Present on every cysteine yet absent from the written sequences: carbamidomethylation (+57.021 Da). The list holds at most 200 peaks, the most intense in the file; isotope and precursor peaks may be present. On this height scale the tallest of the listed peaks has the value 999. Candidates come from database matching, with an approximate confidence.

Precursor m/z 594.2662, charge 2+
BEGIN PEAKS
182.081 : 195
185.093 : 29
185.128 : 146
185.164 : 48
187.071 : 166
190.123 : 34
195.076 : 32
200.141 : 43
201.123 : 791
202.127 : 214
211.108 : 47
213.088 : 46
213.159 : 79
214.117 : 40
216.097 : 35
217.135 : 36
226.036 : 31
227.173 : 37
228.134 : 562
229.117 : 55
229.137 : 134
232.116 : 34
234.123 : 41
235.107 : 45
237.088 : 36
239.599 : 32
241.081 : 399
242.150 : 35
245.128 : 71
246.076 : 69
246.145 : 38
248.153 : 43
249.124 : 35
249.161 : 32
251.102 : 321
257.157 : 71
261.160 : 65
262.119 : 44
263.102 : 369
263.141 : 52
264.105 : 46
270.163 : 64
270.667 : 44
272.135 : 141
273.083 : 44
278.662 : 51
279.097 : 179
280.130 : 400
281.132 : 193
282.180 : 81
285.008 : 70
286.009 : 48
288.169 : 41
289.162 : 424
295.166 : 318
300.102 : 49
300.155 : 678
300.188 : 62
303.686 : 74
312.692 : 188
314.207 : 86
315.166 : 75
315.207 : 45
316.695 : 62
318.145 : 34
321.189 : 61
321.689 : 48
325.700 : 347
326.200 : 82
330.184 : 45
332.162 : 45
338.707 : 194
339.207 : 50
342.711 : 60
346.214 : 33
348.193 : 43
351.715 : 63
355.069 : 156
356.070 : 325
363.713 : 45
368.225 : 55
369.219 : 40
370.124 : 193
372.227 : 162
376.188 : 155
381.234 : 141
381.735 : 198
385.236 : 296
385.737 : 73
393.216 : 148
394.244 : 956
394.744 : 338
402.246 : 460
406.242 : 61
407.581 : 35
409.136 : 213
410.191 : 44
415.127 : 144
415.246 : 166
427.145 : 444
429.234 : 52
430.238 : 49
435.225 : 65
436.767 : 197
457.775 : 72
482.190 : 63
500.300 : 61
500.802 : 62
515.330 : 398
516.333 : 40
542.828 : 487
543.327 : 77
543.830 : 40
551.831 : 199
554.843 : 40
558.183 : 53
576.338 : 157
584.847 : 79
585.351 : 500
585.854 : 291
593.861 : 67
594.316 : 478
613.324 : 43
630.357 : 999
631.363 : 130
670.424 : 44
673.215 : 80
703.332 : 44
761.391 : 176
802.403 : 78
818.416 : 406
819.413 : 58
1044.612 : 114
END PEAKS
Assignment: [Gln->pyro-Glu]-QEEGMDLINR - very likely
Chemical formula: C48H78N14O19S
Error: -9.2 ppm
Matched intensity: 24%
Source protein: PPP2R1A-PPP2R2A-interacting phosphatase regulator 1 (PABIR1, Q96E09)
Neutral mass: 1186.518 Da
Fragment ions: 289.162 y(2) +NR, 402.246 y(3) +I, 515.330 y(4) +L, 630.357 y(5) +D, 761.391 y(6) +M, 818.416 y(7) +G, 241.081 b(2) +[Gln->pyro-Glu]-QE, 370.124 b(3) +E, 427.145 b(4) +G, 558.183 b(5) +M, 673.215 b(6) +D, 272.135 y(2)-NH3, 613.324 y(5)-NH3, 409.136 b(4)-H2O, 213.088 a(2), 516.333 y(4) 13C, 631.363 y(5) 13C, 819.413 y(7) 13C

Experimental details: Derived from Homo sapiens. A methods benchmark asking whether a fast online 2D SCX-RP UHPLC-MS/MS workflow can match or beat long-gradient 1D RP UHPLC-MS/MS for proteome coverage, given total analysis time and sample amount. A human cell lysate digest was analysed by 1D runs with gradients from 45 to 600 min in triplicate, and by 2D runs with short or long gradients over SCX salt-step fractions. The sample: run type: fraction series; material: cell lysate tryptic digest; method: 2D SCX-RP UHPLC-MS/MS, long gradients; fraction: SCX flow-through. For digestion, trypsin was used. Fragmentation type: HCD.